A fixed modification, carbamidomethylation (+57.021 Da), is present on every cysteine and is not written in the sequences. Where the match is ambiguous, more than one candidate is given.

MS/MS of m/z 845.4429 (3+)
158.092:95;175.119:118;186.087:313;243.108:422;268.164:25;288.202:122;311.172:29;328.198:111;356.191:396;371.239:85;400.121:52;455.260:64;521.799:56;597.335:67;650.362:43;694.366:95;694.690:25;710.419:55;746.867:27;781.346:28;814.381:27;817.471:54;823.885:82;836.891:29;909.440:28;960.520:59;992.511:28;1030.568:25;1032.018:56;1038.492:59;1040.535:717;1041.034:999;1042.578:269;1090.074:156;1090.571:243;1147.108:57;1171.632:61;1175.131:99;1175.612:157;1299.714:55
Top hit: NAGLVPAVVYGGDKEPQSVTLELR and a sodium ion in place of a proton (+21.982 Da), position not fixed by the fragments
Reliability: uncertain
Peak assignments:
175.119,y1
288.202,y2
817.471,y7
1042.578,y9
521.799,y9 2+
1171.632,y10
1299.714,y11
650.362,y11 2+
1040.535,y19 2+
1090.074,y20 2+
1175.131,y22 2+
186.087,b2
243.108,b3
356.191,b4
455.260,b5
746.867,b15 2+
1032.018,y19-NH3 2+
158.092,a2
328.198,a4
268.164,int VPA
1041.034,y19 2+ isotope
1090.571,y20 2+ isotope

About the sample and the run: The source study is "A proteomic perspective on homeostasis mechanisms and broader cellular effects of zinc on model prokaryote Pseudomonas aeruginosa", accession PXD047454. Taxonomy: Pseudomonas aeruginosa PAO1. Conditions of this sample: material: cells; medium: M9 minimal medium; time: 16 h (mid-log phase). Digestion of the proteins employed trypsin. Tandem mass spectra were obtained on Q Exactive.